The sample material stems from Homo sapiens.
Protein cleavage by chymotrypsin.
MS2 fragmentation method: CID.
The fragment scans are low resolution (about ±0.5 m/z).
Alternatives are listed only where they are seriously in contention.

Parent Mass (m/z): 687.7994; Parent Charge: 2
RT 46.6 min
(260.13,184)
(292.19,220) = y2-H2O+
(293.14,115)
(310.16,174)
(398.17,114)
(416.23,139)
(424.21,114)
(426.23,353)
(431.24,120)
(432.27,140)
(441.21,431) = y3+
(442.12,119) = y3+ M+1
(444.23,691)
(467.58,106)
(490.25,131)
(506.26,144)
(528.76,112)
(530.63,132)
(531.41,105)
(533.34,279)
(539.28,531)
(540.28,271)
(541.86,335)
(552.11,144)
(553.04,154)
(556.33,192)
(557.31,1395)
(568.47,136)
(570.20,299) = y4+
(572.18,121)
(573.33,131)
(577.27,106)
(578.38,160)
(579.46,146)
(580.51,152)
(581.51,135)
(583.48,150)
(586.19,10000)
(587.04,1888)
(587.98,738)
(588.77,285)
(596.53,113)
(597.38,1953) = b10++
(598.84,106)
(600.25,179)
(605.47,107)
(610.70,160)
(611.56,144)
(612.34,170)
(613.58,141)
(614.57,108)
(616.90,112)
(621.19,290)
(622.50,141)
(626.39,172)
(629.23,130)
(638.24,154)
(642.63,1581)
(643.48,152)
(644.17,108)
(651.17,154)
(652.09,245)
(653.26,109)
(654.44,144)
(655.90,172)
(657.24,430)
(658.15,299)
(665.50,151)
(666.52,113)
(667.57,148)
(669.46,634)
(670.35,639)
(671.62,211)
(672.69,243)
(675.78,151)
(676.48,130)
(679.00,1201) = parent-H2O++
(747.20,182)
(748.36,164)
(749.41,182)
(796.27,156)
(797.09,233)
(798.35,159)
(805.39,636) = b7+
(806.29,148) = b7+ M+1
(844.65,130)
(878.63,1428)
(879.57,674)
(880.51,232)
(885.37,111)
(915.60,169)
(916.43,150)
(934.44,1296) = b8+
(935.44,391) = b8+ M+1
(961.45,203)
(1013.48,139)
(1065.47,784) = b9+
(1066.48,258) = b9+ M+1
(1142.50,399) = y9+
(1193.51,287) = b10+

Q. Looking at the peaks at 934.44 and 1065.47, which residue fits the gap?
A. For a gap of 131.03, the match is methionine (M), with residue mass 131.04.

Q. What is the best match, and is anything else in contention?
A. TMEKSDLEMQY, 0.99

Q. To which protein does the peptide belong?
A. Keratin, type I cytoskeletal 9 (KRT9, P35527), residues 268 to 278.

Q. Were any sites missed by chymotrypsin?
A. 1 in total, after L7.

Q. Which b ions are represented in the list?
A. b7, b8, b9 and b10.

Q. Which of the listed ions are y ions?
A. y3, y4 and y9.